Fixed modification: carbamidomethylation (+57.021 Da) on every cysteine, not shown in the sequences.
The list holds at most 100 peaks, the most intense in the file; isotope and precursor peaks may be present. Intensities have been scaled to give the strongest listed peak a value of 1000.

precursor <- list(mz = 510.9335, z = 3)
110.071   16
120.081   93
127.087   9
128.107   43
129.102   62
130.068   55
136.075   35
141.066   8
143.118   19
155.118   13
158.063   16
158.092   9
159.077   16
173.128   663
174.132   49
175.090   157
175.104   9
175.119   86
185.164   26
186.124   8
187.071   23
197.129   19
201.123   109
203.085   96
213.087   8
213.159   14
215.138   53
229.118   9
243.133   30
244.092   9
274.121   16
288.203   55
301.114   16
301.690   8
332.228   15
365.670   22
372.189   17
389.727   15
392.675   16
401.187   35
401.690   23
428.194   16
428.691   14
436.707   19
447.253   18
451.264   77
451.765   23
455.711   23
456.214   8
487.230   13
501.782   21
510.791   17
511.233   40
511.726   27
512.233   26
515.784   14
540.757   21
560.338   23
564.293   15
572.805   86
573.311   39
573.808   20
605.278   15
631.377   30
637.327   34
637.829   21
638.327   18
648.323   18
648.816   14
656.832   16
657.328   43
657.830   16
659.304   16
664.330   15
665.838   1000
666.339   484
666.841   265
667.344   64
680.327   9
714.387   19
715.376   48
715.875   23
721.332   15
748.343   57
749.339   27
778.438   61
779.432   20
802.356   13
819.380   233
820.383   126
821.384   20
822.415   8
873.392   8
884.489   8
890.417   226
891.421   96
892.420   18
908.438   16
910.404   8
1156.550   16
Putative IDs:
1. TVGENEGIESALRR | 0.99
Modified residues: none; Formula: C62H107N21O24; Monoisotopic mass: 1529.7798 Da; Precursor mass error: -0.7 ppm; Backbone bonds with an ion: 8 of 13; Peptide ends: one end was not made by the enzyme; Residues whose order the peaks leave open: G7-E9, S10-R13
Peak identities:
  141.07 SA-H2O internal
  158.09 y(1)-NH3
  159.08 SA internal
  173.13 a(2)
  174.13 a(2) isotope
  175.12 y(1)
  187.07 GE internal
  201.12 b(2)
  215.14 IE-CO internal
  243.13 IE internal
  244.09 EN internal
  301.11 GEN internal
  301.69 y(5) 2+
  451.26 y(8) 2+
  451.77 y(8) 2+ isotope
  515.78 y(9) 2+
  564.29 y(10)-NH3 2+
  572.81 y(10) 2+
  573.31 y(10) 2+ isotope
  573.81 y(10) 2+ 2nd isotope
  637.33 y(11) 2+
  637.83 y(11) 2+ isotope
  638.33 y(11) 2+ 2nd isotope
  656.83 y(12)-H2O 2+
  657.33 y(12)-NH3 2+
  657.83 y(12)-NH3 2+ isotope
  665.84 y(12) 2+
  666.34 y(12) 2+ isotope
  666.84 y(12) 2+ 2nd isotope
  667.34 y(12) 2+ 3rd isotope
  714.39 y(6)-NH3
  715.38 y(13) 2+
  715.88 y(13) 2+ isotope
  884.49 y(8)-NH3

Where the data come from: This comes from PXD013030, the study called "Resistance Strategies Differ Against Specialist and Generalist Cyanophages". Digestion: trypsin. Fragmentation was carried out by HCD, with Q Exactive as the instrument.